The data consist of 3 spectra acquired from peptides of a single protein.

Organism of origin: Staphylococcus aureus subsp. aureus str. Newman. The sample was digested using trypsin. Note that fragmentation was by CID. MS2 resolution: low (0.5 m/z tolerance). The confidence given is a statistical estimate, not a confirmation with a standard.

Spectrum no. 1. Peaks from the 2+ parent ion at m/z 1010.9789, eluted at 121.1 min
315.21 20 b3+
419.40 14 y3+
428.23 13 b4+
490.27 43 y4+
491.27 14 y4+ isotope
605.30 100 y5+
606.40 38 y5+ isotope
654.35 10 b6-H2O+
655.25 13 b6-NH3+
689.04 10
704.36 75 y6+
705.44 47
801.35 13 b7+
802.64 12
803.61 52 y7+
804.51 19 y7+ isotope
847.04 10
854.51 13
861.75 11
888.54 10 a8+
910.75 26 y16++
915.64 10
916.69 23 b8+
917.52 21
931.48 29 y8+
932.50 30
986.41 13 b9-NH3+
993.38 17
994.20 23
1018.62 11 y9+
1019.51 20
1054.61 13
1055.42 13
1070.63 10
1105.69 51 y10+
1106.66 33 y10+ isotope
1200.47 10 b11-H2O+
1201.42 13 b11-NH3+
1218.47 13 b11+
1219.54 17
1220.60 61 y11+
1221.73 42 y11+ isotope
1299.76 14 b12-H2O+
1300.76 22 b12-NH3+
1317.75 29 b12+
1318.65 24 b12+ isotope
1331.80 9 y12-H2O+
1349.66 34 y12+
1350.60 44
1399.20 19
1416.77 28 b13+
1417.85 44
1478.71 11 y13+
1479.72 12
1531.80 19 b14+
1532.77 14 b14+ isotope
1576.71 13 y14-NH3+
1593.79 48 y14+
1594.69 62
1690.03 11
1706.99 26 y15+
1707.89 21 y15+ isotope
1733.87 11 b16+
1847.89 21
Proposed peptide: NSIIDEEDSSQVVDAMLR, very strong, 99%

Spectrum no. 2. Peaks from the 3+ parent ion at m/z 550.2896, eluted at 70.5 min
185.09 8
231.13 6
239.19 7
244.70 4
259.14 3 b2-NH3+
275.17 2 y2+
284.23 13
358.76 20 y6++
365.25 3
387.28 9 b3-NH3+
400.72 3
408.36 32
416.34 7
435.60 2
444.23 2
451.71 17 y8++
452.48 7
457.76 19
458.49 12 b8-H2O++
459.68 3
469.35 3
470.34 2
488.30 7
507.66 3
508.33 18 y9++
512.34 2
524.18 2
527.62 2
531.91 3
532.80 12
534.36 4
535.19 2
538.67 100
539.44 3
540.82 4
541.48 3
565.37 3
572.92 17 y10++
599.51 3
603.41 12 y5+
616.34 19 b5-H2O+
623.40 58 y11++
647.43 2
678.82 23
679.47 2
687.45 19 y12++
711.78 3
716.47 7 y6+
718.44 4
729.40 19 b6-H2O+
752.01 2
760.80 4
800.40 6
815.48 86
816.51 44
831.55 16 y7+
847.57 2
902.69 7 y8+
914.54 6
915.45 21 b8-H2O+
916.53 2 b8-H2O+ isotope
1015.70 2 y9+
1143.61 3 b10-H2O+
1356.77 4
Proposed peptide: QFQTELADIDNVKK, very strong, 99%

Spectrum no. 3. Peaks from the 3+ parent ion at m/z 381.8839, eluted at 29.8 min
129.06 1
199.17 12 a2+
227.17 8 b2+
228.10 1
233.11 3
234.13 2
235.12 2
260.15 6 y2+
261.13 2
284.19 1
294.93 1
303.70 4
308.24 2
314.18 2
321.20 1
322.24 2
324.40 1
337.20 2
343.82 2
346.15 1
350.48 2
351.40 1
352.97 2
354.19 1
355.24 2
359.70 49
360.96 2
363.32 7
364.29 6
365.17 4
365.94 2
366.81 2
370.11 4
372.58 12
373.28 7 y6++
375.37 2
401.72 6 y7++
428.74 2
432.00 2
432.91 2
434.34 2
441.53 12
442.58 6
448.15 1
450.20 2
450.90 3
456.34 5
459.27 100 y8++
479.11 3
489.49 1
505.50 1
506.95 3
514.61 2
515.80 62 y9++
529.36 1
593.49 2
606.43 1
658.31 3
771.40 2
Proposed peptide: ILDGNNKEIK, very strong, 99%

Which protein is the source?
Protein translocase subunit SecA 1 (secA1, A6QF62).

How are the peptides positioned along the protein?
ILDGNNKEIK (7-16), QFQTELADIDNVKK (46-59), NSIIDEEDSSQVVDAMLR (621-638).

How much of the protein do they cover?
A total of 42 of 843 residues (5%).